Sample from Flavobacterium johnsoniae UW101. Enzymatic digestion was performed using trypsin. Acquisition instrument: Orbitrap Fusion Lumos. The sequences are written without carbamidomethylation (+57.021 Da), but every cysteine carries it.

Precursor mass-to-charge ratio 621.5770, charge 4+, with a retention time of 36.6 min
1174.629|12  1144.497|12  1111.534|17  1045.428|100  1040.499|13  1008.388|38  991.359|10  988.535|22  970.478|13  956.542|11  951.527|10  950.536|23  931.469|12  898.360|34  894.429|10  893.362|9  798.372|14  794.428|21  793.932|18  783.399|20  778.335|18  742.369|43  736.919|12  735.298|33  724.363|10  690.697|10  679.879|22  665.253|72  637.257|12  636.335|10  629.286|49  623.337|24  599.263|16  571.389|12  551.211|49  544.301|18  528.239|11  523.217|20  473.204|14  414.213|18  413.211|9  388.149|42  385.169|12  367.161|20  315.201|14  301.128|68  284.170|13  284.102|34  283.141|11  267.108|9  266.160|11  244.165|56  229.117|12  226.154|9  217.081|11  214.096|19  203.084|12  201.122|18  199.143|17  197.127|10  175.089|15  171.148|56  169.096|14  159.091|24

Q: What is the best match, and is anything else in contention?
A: WNIPASEVDLIASHGQTVLHAPK
Certainty: 0.99

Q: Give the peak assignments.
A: 159.091: imm. W | 226.154: y2-H2O | 244.165: y2 | 284.102: b2-NH3 | 301.128: b2 | 315.201: y3 | 385.169: int. PASE | 414.213: b3 | 544.301: y10²⁺ | 599.263: int. PASEVD | 623.337: y12²⁺ | 679.879: y13²⁺ | 690.697: y20³⁺ | 793.932: y15²⁺ | 794.428: y15²⁺ isotope | 798.372: b7 | 950.536: y9 | 1174.629: y11

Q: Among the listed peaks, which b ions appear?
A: b2, b3 and b7.

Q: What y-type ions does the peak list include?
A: y2, y3, y9, y10, y11, y12, y13, y15 and y20.